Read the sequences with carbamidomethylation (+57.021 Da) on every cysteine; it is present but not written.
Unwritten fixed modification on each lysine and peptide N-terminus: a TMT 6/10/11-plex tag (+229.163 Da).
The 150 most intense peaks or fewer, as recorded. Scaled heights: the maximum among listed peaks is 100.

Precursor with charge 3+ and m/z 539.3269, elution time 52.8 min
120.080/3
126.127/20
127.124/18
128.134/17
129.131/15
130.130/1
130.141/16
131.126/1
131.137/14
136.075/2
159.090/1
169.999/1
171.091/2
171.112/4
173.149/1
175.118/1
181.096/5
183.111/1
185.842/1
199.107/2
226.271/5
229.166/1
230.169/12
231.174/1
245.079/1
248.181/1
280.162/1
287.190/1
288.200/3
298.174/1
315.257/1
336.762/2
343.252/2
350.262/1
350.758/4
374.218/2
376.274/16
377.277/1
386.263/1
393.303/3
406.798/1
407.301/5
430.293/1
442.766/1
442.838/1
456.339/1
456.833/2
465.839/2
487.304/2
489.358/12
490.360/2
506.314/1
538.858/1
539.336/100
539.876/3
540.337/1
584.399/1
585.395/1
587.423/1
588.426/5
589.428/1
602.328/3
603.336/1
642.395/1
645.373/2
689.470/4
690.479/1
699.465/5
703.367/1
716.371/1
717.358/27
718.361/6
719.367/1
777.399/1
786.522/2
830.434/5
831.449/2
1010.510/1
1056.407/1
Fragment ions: 376.274 = y1; 489.358 = y2; 588.426 = y3; 689.470 = y4; 786.522 = y5; 287.190 = b1; 374.218 = b2; 487.304 = b3; 602.328 = b4; 717.358 = b5; 830.434 = b6; 1010.510 = b8-H2O; 171.112 = internal PT-CO; 181.096 = internal PT-H2O; 199.107 = internal PT; 280.162 = internal PTV-H2O; 298.174 = internal PTV; 230.169 = cleaved tag; 126.127 = tag reporter; 127.124 = tag reporter; 128.134 = tag reporter; 129.131 = tag reporter; 130.130 = tag reporter; 130.141 = tag reporter; 131.137 = tag reporter; 231.174 = cleaved tag 13C; 377.277 = y1 13C; 490.360 = y2 13C; 589.428 = y3 13C; 603.336 = b4 13C; 690.479 = y4 13C; 718.361 = b5 13C; 719.367 = b5 13C2
Rank 1: GSIDDLPTVLK (confident)
Mods: only the fixed ones | Theoretical neutral mass: 1614.9598 Da | Error: -0.6 ppm | Bond coverage: 10 of 10 | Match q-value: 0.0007 | Protein: Unhealthy ribosome biogenesis protein 2 homolog (URB2, Q14146) | Protein positions: 1413-1423 | Taxon: Homo sapiens | Stretches of unproven order: none

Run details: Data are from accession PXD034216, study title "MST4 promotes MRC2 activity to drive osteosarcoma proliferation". This one is from Homo sapiens. Sample conditions: strain: SaOS-2; material: osteosarcoma cells; tmt mix: MST4 overexpression and empty vector control, three replicates each. Proteins were cut into peptides with trypsin. For these measurements the instrument was Orbitrap Fusion and fragmentation was done by HCD.